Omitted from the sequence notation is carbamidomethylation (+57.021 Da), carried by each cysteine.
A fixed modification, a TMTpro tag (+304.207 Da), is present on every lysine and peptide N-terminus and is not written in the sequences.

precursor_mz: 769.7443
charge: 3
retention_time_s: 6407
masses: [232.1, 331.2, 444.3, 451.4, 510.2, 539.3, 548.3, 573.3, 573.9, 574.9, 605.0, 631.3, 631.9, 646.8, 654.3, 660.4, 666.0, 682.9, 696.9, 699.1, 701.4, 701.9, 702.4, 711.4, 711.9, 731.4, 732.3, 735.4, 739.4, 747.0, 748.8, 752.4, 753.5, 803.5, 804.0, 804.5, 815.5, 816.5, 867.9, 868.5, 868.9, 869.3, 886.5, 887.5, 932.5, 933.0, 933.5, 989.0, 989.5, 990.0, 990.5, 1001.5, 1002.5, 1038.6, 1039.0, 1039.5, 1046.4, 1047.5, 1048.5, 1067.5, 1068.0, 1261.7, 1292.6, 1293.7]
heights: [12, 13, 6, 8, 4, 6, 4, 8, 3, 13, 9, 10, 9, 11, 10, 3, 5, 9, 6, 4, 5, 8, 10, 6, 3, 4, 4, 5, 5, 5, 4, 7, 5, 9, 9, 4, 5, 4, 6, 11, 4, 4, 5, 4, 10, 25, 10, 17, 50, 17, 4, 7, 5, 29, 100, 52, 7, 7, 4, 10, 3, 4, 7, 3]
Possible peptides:
  VAGSLTDAELCALEELVGR - 0.90
Modified residues: only the fixed ones; Chemical formula: C92[13C]7H168N24[15N]2O34S; Mass error: -0.1 ppm; Bond coverage: 10 of 18; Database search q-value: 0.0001; Species: Streptomyces formicae; Observed mass: 2306.211 Da
Ion assignments: 232.1: y2, 331.2: y3, 444.3: y4, 573.3: y5, 702.4: y6, 886.5: y8, 1046.4: y9, 574.9: b9^2, 1261.7: b10, 631.3: b10^2, 711.4: b11^2, 747.0: b12^2, 803.5: b13^2, 867.9: b14^2, 932.5: b15^2, 989.0: b16^2, 1039.0: b17^2, 1067.5: b18^2, 1001.5: b8-18, 1002.5: b8-18 M+1

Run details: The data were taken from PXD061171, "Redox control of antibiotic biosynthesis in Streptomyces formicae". The sample was obtained from Streptomyces formicae. Conditions of this sample: material: whole-cell biomass; medium: SFM agar; time: 5 days growth. The proteins had been digested by trypsin. MS/MS on Orbitrap Eclipse, fragmentation by CID. Low-resolution MS/MS; allow 0.5 m/z on fragment masses.